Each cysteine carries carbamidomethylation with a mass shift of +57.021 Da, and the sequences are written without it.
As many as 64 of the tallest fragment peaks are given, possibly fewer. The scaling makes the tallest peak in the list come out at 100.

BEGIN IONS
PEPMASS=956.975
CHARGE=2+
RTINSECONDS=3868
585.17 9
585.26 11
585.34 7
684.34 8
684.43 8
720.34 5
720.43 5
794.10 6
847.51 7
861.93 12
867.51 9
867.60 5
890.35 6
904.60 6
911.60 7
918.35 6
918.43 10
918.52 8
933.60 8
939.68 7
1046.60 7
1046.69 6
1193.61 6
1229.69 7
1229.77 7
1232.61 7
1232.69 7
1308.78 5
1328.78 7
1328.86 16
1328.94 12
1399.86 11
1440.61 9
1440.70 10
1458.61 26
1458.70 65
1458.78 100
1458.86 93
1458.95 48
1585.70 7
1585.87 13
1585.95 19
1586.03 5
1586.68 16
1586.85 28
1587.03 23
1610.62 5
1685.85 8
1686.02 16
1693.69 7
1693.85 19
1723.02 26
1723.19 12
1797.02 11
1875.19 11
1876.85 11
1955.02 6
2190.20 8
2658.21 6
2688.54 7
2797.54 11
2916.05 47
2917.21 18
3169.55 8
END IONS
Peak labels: 585.26: y6 | 684.43: y7 +V | 847.51: y8 +Y | 918.43: y9 +A | 1046.60: y10 +Q | 1232.69: y12 +SV | 1458.78: y14 +PE | 1586.85: y15 +K | 794.10: y15^2 | 1686.02: y16 +V | 867.51: b8 | 1229.77: b11 +QAY | 1328.86: b12 +V | 1399.86: b13 +A | 1585.95: b15 +GE | 1723.02: b16 +H | 861.93: b16^2 | 1440.70: y14-H2O
Possible sequences:
1. LNVKPESVQAYVAGEHGD - firm, 99%
Calculated mass: 1911.9327 Da; Protein match: L-lactate dehydrogenase (ldh, P62054); Position in protein: 164-181; Measured neutral mass: 1911.935 Da; Cleavage: one end was not made by the enzyme; Residues the ladder does not order: L1-N2, P5-E6, S7-V8, G14-E15, G17-D18

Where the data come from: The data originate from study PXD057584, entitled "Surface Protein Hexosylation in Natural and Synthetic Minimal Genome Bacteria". The study covers Mycoplasmoides genitalium G37 and Mycoplasma mycoides subsp. capri str. GM12. Experimental condition: strain: JCVI-Syn3A; material: membrane-enriched cell fraction; genotype: synthetic minimal genome; medium: SP4 medium with 3 mg/mL maltose; time: stationary phase; extract: trypsin/Lys-C digest, C18 cleanup. Enzyme: trypsin. Instrument | LTQ Orbitrap Velos Pro. Fragment tolerance: 0.5 m/z.